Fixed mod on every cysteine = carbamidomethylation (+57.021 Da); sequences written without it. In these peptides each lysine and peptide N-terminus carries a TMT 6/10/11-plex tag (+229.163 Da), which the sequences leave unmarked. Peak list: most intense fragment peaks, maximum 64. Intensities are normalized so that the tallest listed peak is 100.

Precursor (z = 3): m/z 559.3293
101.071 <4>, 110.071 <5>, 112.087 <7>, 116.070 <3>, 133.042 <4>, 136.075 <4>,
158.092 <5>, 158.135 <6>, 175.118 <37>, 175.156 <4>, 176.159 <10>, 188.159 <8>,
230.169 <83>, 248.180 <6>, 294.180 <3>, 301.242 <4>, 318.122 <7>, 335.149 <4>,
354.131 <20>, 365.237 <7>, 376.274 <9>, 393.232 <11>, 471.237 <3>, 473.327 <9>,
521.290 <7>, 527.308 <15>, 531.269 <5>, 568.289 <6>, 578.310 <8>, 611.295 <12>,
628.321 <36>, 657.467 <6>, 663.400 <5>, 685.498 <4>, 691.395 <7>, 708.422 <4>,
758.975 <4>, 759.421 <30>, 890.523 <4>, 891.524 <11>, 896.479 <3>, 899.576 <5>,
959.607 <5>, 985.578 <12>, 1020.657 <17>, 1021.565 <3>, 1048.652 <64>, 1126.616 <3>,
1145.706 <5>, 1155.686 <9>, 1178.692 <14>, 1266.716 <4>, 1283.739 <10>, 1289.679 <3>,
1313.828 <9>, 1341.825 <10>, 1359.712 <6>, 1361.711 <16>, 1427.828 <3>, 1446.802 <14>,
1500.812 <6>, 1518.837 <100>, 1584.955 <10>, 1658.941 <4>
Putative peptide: YQGIKPPVCR
Match confidence: very high, 99%
Chemical formula: C70[13C]8H128N18[15N]2O18S
Theoretical neutral mass: 1674.9645 Da
Precursor error: +0.9 ppm
Bonds covered: 8 of 9
Measured neutral mass: 1674.966 Da
Order not shown by the fragments: P7-V8
Ions assigned:
101.071 <4> Imm-Q, 110.071 <5> unassigned, 112.087 <7> Imm-R-NH3, 116.070 <3> unassigned, 133.042 <4> Imm-C(cam), 136.075 <4> Imm-Y,
158.092 <5> y1-NH3, 158.135 <6> unassigned, 175.118 <37> y1, 175.156 <4> unassigned, 176.159 <10> unassigned, 188.159 <8> unassigned,
230.169 <83> tag ion, 248.180 <6> unassigned, 294.180 <3> PPV internal, 301.242 <4> unassigned, 318.122 <7> y2-NH3, 335.149 <4> y2,
354.131 <20> unassigned, 365.237 <7> a1, 376.274 <9> unassigned, 393.232 <11> b1, 471.237 <3> unassigned, 473.327 <9> unassigned,
521.290 <7> b2, 527.308 <15> unassigned, 531.269 <5> y4, 568.289 <6> unassigned, 578.310 <8> b3, 611.295 <12> y5-NH3,
628.321 <36> y5, 657.467 <6> unassigned, 663.400 <5> a4, 685.498 <4> unassigned, 691.395 <7> b4, 708.422 <4> unassigned,
758.975 <4> unassigned, 759.421 <30> unassigned, 890.523 <4> unassigned, 891.524 <11> unassigned, 896.479 <3> unassigned, 899.576 <5> unassigned,
959.607 <5> unassigned, 985.578 <12> y6, 1020.657 <17> a5, 1021.565 <3> unassigned, 1048.652 <64> b5, 1126.616 <3> unassigned,
1145.706 <5> b6, 1155.686 <9> y8, 1178.692 <14> unassigned, 1266.716 <4> y9-NH3, 1283.739 <10> y9, 1289.679 <3> unassigned,
1313.828 <9> a8, 1341.825 <10> b8, 1359.712 <6> unassigned, 1361.711 <16> unassigned, 1427.828 <3> unassigned, 1446.802 <14> unassigned,
1500.812 <6> unassigned, 1518.837 <100> unassigned, 1584.955 <10> unassigned, 1658.941 <4> unassigned

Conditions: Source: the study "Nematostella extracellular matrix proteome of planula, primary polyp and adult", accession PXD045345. Derived from Nematostella vectensis. Experimental condition: material: decellularized mesoglea (extracellular matrix). Cleaved with trypsin. The instrument used was Q Exactive.